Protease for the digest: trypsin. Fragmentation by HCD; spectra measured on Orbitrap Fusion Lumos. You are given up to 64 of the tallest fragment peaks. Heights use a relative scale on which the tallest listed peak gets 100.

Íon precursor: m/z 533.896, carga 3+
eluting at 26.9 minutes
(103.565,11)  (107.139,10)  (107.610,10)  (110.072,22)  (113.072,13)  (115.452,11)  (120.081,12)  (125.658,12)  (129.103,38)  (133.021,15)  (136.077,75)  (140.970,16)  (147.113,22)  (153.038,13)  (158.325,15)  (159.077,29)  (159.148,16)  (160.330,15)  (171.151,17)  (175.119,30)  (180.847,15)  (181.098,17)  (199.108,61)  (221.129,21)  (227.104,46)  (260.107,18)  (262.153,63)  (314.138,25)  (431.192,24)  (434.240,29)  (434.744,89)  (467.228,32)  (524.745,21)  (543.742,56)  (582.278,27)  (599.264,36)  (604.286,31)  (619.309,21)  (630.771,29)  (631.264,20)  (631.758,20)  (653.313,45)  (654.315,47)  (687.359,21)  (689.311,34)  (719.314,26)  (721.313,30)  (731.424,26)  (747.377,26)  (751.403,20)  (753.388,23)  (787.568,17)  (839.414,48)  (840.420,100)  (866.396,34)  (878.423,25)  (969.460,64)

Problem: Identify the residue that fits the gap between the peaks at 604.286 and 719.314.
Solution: They sit 115.028 apart, and that matches aspartate (D) (residue mass 115.027).

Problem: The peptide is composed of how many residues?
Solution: A total of 12 residues.

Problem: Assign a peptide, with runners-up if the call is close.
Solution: GTYQM(+15.99)HFDHYER
Estimated probability: 0.98

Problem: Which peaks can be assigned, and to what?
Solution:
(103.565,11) [unassigned]  (107.139,10) [unassigned]  (107.610,10) [unassigned]  (110.072,22) [immonium H]  (113.072,13) [unassigned]  (115.452,11) [unassigned]  (120.081,12) [immonium F]  (125.658,12) [unassigned]  (129.103,38) [unassigned]  (133.021,15) [unassigned]  (136.077,75) [immonium Y]  (140.970,16) [unassigned]  (147.113,22) [unassigned]  (153.038,13) [unassigned]  (158.325,15) [unassigned]  (159.077,29) [b2]  (159.148,16) [unassigned]  (160.330,15) [unassigned]  (171.151,17) [unassigned]  (175.119,30) [y1]  (180.847,15) [unassigned]  (181.098,17) [unassigned]  (199.108,61) [unassigned]  (221.129,21) [unassigned]  (227.104,46) [unassigned]  (260.107,18) [unassigned]  (262.153,63) [unassigned]  (314.138,25) [unassigned]  (431.192,24) [unassigned]  (434.240,29) [unassigned]  (434.744,89) [unassigned]  (467.228,32) [y3]  (524.745,21) [unassigned]  (543.742,56) [unassigned]  (582.278,27) [unassigned]  (599.264,36) [unassigned]  (604.286,31) [y4]  (619.309,21) [unassigned]  (630.771,29) [y9-H2O(2+)]  (631.264,20) [y9-NH3(2+)]  (631.758,20) [unassigned]  (653.313,45) [unassigned]  (654.315,47) [unassigned]  (687.359,21) [unassigned]  (689.311,34) [unassigned]  (719.314,26) [y5]  (721.313,30) [y10(2+)]  (731.424,26) [unassigned]  (747.377,26) [unassigned]  (751.403,20) [unassigned]  (753.388,23) [unassigned]  (787.568,17) [unassigned]  (839.414,48) [unassigned]  (840.420,100) [unassigned]  (866.396,34) [y6]  (878.423,25) [unassigned]  (969.460,64) [unassigned]